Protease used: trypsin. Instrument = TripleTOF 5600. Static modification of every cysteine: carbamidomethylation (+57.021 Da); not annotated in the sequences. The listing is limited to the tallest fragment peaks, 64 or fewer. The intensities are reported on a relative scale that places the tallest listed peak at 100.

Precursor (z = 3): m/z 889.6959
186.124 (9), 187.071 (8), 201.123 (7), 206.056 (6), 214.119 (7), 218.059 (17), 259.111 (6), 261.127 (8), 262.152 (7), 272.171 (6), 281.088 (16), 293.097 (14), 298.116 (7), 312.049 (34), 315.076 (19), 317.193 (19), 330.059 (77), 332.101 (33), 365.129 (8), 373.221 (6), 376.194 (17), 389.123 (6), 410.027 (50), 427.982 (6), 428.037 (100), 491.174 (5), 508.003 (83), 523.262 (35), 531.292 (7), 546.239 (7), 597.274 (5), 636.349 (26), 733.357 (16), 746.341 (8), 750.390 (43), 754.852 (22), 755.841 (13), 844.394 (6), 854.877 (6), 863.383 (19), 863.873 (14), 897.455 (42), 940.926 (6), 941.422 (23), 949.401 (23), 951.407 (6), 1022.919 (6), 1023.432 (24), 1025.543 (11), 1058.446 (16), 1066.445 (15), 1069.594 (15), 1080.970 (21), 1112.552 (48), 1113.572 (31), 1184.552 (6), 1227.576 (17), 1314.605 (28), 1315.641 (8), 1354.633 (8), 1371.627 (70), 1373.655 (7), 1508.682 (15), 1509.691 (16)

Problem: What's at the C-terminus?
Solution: Arginine, R.

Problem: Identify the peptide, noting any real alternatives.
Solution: NGCGFSFGDGCHGSDSQFNLFNSR, 99%

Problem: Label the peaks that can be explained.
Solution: 218.059: internal GC, 262.152: y2, 315.076: b3-NH3, 332.101: b3, 365.129: internal CGF, 376.194: y3, 389.123: b4, 523.262: y4, 636.349: y5, 733.357: y6-NH3, 746.341: y13-NH3^2, 750.390: y6, 754.852: y13^2, 863.383: y15^2, 897.455: y7, 949.401: y17^2, 1022.919: y18^2, 1066.445: y19^2, 1112.552: y9, 1227.576: y10, 1314.605: y11, 1371.627: y12, 1508.682: y13, 1509.691: y13 13C

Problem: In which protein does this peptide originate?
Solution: Respiratory nitrate reductase subunit beta (narH_2, A0A2X3CV88), residues 396 to 419 (shared; other genes: 2).

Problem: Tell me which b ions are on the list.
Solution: b3 and b4.

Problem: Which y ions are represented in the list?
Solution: y2, y3, y4, y5, y6, y7, y9, y10, y11, y12, y13, y15, y17, y18 and y19.

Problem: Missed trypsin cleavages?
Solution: Missed sites: 0.